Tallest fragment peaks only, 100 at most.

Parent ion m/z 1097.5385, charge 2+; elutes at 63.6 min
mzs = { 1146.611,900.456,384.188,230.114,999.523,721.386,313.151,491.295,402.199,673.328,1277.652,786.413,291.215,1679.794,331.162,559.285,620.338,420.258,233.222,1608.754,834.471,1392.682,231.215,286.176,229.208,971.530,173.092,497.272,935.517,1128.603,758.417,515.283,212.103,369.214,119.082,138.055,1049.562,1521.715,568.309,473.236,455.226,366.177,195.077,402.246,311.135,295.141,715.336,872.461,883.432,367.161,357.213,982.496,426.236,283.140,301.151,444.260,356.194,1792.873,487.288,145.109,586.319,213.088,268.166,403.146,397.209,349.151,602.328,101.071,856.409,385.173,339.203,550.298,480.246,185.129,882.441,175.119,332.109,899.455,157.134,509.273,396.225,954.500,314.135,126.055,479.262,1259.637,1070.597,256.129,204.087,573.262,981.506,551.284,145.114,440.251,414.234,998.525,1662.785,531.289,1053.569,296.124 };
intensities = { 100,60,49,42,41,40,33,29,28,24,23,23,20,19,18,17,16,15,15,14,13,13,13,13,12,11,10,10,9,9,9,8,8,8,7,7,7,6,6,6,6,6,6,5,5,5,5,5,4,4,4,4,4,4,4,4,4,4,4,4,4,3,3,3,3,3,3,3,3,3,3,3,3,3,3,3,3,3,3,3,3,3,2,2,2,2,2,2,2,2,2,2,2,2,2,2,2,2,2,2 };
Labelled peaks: 291.215 -> y(1) +K(itraq4), 420.258 -> y(2) +E, 491.295 -> y(3) +A, 620.338 -> y(4) +E, 721.386 -> y(5) +T, 834.471 -> y(6) +L, 935.517 -> y(7) +T, 1049.562 -> y(8) +N, 1146.611 -> y(9) +P, 1277.652 -> y(10) +M, 1392.682 -> y(11) +D, 1521.715 -> y(12) +E, 1608.754 -> y(13) +S, 1679.794 -> y(14) +A, 1792.873 -> y(15) +I, 230.114 -> b(2) +TQ, 331.162 -> b(3) +T, 402.199 -> b(4) +A, 515.283 -> b(5) +I, 586.319 -> b(6) +A, 402.246 -> y(2)-H2O, 602.328 -> y(4)-H2O, 1128.603 -> y(9)-H2O, 1259.637 -> y(10)-H2O, 212.103 -> b(2)-H2O, 213.088 -> b(2)-NH3, 313.151 -> b(3)-H2O, 314.135 -> b(3)-NH3, 384.188 -> b(4)-H2O, 385.173 -> b(4)-NH3, 497.272 -> b(5)-H2O, 568.309 -> b(6)-H2O, 487.288 -> a(5), 157.134 -> int. AI-CO, 173.092 -> int. TA, 185.129 -> int. AI, 268.166 -> int. TAI-H2O, 283.140 -> int. QTA-H2O, 286.176 -> int. TAI, 301.151 -> int. QTA, 332.109 -> int. SED, 357.213 -> int. TAIA, 403.146 -> int. ASED, 414.234 -> int. QTAI, 426.236 -> int. PNTL, 101.071 -> immonium Q, 145.109 -> cleaved tag
ID: TQTAIASEDMPNTLTEAEK(itraq4) (99%)
Modified residues: an iTRAQ 4-plex tag on K19 | Mass error: +1.4 ppm | Matched intensity: 63% | Bonds covered: 17 of 18 | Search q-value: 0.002 | Protein match: Spectrin beta chain, non-erythrocytic 1 (Sptbn1, Q62261) | Protein's organism: Mus musculus | Order taken from the database: T1-Q2

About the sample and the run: The sample under study is from Mus musculus. Sample conditions: strain: 129S1 background; material: striatal synaptosomes; itraq channels: wild type and Igf2 enhancer knockout striatum pools. Enzyme used for proteolysis: trypsin. Instrument for these spectra: Q Exactive.